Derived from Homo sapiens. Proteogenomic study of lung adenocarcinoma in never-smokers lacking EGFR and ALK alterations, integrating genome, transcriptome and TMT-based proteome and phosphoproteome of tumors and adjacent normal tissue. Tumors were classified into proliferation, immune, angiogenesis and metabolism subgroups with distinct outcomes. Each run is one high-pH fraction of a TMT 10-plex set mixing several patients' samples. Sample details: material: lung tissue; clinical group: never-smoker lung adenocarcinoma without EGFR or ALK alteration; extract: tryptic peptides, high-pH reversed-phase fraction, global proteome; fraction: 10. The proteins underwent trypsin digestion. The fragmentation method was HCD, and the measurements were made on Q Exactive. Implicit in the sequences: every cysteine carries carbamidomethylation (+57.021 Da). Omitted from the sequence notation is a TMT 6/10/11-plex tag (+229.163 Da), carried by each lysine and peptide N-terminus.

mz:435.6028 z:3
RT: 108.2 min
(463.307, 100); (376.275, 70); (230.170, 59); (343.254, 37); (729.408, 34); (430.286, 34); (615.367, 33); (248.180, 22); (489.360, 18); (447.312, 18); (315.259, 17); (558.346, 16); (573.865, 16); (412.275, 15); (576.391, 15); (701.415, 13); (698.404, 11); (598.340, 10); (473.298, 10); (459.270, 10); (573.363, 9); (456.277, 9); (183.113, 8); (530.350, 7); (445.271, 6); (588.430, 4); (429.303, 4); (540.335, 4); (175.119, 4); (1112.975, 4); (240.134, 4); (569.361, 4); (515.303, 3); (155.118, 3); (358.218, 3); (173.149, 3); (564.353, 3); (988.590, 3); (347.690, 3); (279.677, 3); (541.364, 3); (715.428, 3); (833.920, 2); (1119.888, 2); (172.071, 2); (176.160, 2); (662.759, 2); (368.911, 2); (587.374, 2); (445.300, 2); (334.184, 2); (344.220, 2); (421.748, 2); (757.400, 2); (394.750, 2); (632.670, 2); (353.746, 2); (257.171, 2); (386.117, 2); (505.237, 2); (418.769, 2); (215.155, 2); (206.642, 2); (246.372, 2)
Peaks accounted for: 376.275 -> y1 +K, 463.307 -> y2 +S, 576.391 -> y3 +I, 343.254 -> b1 +I, 430.286 -> b2 +S, 558.346 -> b3 +Q, 615.367 -> b4 +G, 729.408 -> b5 +N, 445.300 -> y2-H2O, 412.275 -> b2-H2O, 540.335 -> b3-H2O, 598.340 -> b4-NH3, 315.259 -> a1, 530.350 -> a3, 587.374 -> a4, 701.415 -> a5, 172.071 -> internal GN, 230.170 -> whole tag
Suggested sequence: ISQGNISK (99%)
Modifications: only the fixed ones
Theoretical neutral mass: 1303.7865 Da
Mass error: +0.0 ppm
Bond coverage: 7 of 7
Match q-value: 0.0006
Source protein: Signal recognition particle subunit SRP72 (SRP72, O76094)
Order not fixed by the main ion series: none